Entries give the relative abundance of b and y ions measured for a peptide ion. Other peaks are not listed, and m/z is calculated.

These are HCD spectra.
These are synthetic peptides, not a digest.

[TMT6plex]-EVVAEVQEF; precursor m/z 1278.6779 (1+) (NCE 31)
359.213:23.00 = b1
458.281:37.99 = b2
557.350:46.00 = b3
628.387:39.99 = b4
757.429:100.00 = b5
856.498:45.00 = b6
984.556:27.00 = b7
1113.599:18.99 = b8

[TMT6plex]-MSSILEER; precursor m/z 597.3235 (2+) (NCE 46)
175.119:91.02 = y1
304.162:60.01 = y2
361.211:22.00 = b1
433.204:5.00 = y3
448.243:30.00 = b2
535.275:100.00 = b3
546.288:6.00 = y4
648.359:42.99 = b4
659.372:3.00 = y5
746.404:5.00 = y6
761.443:11.00 = b5
833.436:8.00 = y7
890.485:3.00 = b6

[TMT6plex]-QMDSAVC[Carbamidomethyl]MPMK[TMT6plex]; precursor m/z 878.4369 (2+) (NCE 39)
358.229:71.00 = b1
376.276:91.99 = y1
489.269:18.99 = b2
507.316:10.00 = y2
604.296:56.98 = b3
604.369:100.00 = y3
691.328:40.99 = b4
735.409:27.00 = y4
762.365:54.98 = b5
861.434:50.00 = b6
895.440:25.00 = y5
994.509:13.00 = y6
1021.464:37.99 = b7
1398.645:4.00 = y10

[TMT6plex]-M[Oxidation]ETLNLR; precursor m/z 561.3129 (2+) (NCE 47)
175.119:100.00 = y1
288.203:15.00 = y2
377.206:4.00 = b1
402.246:7.00 = y3
506.248:5.00 = b2
515.330:38.99 = y4
607.296:7.00 = b3
616.378:22.00 = y5
720.380:2.00 = b4
745.420:17.00 = y6
834.423:1.00 = b5

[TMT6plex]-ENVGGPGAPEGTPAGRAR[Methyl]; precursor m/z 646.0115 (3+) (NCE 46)
189.135:49.00 = y1
260.172:7.00 = y2
272.669:4.00 = y5^2
321.196:20.00 = y6^2
359.213:31.01 = b1
400.230:17.00 = y8^2
473.256:58.98 = b2
513.278:10.00 = y10^2
544.331:31.01 = y5
572.324:24.00 = b3
629.346:48.00 = b4
641.384:16.00 = y6
686.367:100.00 = b5
783.420:6.00 = b6
799.453:8.00 = y8
840.441:35.01 = b7
911.478:18.99 = b8
1025.549:6.00 = y10